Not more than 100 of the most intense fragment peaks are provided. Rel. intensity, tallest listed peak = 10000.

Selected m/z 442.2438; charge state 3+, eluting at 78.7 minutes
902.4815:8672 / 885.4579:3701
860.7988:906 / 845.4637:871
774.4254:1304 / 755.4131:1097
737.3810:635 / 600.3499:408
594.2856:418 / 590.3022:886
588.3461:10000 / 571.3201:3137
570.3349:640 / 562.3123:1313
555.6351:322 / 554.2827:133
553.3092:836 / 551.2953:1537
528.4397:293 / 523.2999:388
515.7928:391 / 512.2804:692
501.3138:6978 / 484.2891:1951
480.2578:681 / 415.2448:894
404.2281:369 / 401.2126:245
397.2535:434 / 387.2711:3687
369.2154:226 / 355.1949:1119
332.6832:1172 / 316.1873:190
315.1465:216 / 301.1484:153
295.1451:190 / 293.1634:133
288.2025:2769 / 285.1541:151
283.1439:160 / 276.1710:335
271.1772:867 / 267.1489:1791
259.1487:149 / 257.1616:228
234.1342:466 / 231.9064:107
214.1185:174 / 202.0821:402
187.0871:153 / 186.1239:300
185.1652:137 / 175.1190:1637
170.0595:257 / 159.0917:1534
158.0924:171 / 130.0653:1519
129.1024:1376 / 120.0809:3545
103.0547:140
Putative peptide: FFKGAWSNVLR
ID confidence: 0.99
Close rivals: -
Molecular formula: C64H93N17O14; Precursor mass error: +0.6 ppm; Matched intensity: 78%; Backbone bonds with an ion: 9 of 10; Precursor neutral mass: 1323.710 Da
Assignments: 588.3461 is y(5), 902.4815 is y(8), 501.3138 is y(4), 885.4579 is y(8)-NH3, 387.2711 is y(3), 120.0809 is imm F, 571.3201 is y(5)-NH3, 288.2025 is y(2), 484.2891 is y(4)-NH3, 267.1489 is a(2), 175.1190 is y(1), 551.2953 is b(5), 159.0917 is imm W, 774.4254 is y(6), 845.4637 is y(7), 271.1772 is y(2)-NH3, 480.2578 is b(4), 570.3349 is y(5)-H2O, 737.3810 is b(6), 202.0821 is int. SN, 515.7928 is y(9)++, 523.2999 is a(5), 404.2281 is int. FKGA, 276.1710 is int. FK, 186.1239 is int. KG, 257.1616 is int. KGA, 315.1465 is int. GAW, 295.1451 is b(2), 214.1185 is int. NV, 158.0924 is y(1)-NH3, 301.1484 is int. SNV

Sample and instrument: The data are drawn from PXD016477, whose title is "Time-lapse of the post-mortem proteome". Taxon: Mus musculus. Experimental condition: strain: CBB6F1; material: mandible (dentary); genotype: wild type; treatment: post-mortem at 21 °C; time: 24 h post-mortem. Digested with trypsin. The data come from Q Exactive.